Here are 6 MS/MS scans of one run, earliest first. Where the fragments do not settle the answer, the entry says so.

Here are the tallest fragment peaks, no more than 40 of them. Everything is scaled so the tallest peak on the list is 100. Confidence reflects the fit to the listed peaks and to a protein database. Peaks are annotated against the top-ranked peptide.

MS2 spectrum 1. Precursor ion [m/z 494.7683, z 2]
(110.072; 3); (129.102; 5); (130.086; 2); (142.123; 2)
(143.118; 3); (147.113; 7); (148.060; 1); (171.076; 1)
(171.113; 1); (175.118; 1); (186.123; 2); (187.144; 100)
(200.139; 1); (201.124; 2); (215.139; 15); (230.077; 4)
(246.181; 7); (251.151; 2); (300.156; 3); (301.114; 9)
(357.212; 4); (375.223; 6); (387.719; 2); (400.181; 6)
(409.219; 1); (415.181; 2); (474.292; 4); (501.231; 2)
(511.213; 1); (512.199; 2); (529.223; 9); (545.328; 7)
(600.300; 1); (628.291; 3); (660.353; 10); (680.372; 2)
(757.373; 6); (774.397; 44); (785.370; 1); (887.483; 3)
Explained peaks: a2 at 187.144, y7 at 774.397, b2 at 215.139, y6 at 660.353, NDA internal at 301.114, y1 at 147.113, y2 at 246.181, y5 at 545.328, y3 at 375.223, y7-NH3 at 757.373, NDAV internal at 400.181, y1-H2O at 129.102, y4 at 474.292, ND internal at 230.077, y3-H2O at 357.212, y8 at 887.483, AV-CO internal at 143.118, AVE internal at 300.156, y1-NH3 at 130.086, DAVE internal at 415.181, AV internal at 171.113
Proposed peptide: TLNDAVEVK
Certainty: 90%
Formula: C42H73N11O16
Bonds covered: 8 of 8

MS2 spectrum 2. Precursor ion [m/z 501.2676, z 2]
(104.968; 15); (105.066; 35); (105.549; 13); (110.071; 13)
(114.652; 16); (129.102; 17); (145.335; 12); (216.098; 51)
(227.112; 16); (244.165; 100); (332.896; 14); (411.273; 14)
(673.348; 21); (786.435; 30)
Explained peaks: y2 at 244.165, b2 at 216.098, y7 at 786.435, y6 at 673.348, y1-H2O at 129.102
Proposed peptide: SQLSNLDPK
Certainty: 75%

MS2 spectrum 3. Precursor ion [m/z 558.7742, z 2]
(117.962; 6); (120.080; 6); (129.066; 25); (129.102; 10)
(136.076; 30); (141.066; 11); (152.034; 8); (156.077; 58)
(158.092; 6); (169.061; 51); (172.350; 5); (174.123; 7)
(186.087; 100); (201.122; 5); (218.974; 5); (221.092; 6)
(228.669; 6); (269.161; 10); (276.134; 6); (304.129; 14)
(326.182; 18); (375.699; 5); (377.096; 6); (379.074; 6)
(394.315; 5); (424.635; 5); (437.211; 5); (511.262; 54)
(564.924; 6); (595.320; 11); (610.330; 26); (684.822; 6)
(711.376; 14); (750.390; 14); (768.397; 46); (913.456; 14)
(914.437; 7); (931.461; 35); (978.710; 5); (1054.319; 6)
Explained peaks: b2 at 186.087, y1 at 156.077, y5 at 511.262, b2-NH3 at 169.061, y8 at 768.397, y9 at 931.461, Imm-Y at 136.076, y6 at 610.330, y3 at 326.182, y7 at 711.376, y8-H2O at 750.390, y9-H2O at 913.456, y2 at 269.161, y9-NH3 at 914.437, YG internal at 221.092, a2 at 158.092, y4-NH3 at 437.211, TV internal at 201.122, y8-H2O++ at 375.699
Proposed peptide: GQYGTVGQGLH
Certainty: 99%
Formula: C48H73N15O16
Bonds covered: 8 of 10

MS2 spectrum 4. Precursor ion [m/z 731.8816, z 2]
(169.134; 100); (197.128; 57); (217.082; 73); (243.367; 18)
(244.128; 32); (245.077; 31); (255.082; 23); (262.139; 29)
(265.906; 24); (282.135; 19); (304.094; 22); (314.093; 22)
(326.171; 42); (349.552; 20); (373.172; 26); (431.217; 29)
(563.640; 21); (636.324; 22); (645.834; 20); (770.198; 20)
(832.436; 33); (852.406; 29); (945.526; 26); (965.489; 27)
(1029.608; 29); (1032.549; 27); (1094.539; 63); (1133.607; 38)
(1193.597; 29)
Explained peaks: b2 at 217.082, y11 at 1133.607, y8 at 832.436, y2-H2O at 244.128, b4 at 431.217, y2 at 262.139, y10 at 1032.549, y9 at 945.526, TAEA internal at 373.172
Proposed peptide: SEITSLVTAEAVKD
Certainty: 90%
Formula: C62H107N15O25
Bonds covered: 6 of 13

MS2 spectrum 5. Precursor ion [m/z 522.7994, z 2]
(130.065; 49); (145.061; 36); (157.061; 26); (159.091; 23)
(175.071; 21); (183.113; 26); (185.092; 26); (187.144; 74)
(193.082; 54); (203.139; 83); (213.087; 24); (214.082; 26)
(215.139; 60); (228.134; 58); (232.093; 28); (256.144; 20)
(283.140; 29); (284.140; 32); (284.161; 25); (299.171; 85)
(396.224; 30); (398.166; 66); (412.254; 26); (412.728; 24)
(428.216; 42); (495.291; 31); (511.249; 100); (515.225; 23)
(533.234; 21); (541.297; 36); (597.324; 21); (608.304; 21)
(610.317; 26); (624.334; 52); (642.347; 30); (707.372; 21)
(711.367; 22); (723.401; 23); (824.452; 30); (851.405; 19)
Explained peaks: b3 at 299.171, y2 at 203.139, b2 at 228.134, b6-H2O at 624.334, NALE internal at 428.216, b5 at 541.297, b6 at 642.347, b8-H2O at 824.452, b4 at 412.254, b7-H2O at 723.401
Proposed peptide: INALETVTIA
Certainty: 99%
Formula: C46H81N11O16
Bonds covered: 6 of 9

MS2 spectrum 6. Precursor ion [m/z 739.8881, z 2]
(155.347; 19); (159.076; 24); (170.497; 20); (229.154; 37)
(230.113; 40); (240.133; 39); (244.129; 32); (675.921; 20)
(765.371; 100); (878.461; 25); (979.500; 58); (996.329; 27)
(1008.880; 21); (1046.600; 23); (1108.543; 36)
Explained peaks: y6 at 765.371, y8 at 979.500, b3-H2O at 240.133, y9 at 1108.543, y7 at 878.461, b2 at 159.076
Proposed peptide: GTVLETLPNTMFR
Certainty: 90%
Formula: C65H107N17O20S
Bonds covered: 5 of 12

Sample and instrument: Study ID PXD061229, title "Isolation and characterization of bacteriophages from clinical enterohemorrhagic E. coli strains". Phages purified on CsCl gradient, dialyzed, acetone precipitated, urea denatured, reduced/alkylated, C18 SPE cleanup, overnight trypsin digestion; nano-LC on C18 EasySpray column, 90 min gradient, DDA on Orbitrap Fusion Lumos. Experimental condition: organism: Escherichia phage; strain: phi419; material: CsCl-purified phage particles; shiga toxin gene: stx2a present. The peptides result from digestion with trypsin. The instrument in this experiment was Orbitrap Fusion Lumos; ions were fragmented by HCD.